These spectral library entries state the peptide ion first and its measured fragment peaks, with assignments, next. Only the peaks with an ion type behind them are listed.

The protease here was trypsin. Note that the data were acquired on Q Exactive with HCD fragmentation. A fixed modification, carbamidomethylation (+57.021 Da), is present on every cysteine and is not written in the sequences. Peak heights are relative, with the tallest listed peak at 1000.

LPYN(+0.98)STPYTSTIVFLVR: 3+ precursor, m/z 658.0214
136.075 = 365 imm(Y)
175.119 = 379 y1
183.149 = 100 a2
185.165 = 290 int(IV-28)
187.144 = 141 int(TI-28)
197.128 = 88 int(TI-18)
211.144 = 136 b2
213.159 = 220 int(IV)
215.139 = 132 int(TI)
219.149 = 69 int(VF-28)
233.128 = 155 int(PY-28)
247.144 = 81 int(VF)
257.160 = 93 y2-17
261.123 = 100 int(PY)
261.159 = 54 int(FL)
274.187 = 133 y2
344.162 = 69 int(TPY-18)
360.228 = 102 int(IVF)
362.171 = 72 int(TPY)
370.245 = 73 y3-17
376.150 = 85 int(PYN(+0.98))
387.270 = 149 y3
489.234 = 103 b4
534.339 = 633 y4
633.407 = 1000 y5
677.312 = 330 b6
746.490 = 323 y6
847.540 = 178 y7
934.571 = 264 y8
937.429 = 160 b8
1035.619 = 101 y9
1107.499 = 60 b10-18
1208.544 = 83 b11-18
ID confidence: strong

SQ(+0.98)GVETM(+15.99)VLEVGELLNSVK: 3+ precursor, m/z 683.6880
147.113 = 73 y1
189.087 = 225 a2
217.082 = 211 b2
246.181 = 50 y2
274.103 = 79 b3
333.213 = 69 y3
447.256 = 332 y4
479.781 = 67 y9^2
560.343 = 353 y5
603.266 = 68 b6
673.423 = 181 y6
802.470 = 69 y7
859.488 = 1000 y8
958.556 = 472 y9
1087.599 = 93 y10
1200.678 = 89 y11
ID confidence: very strong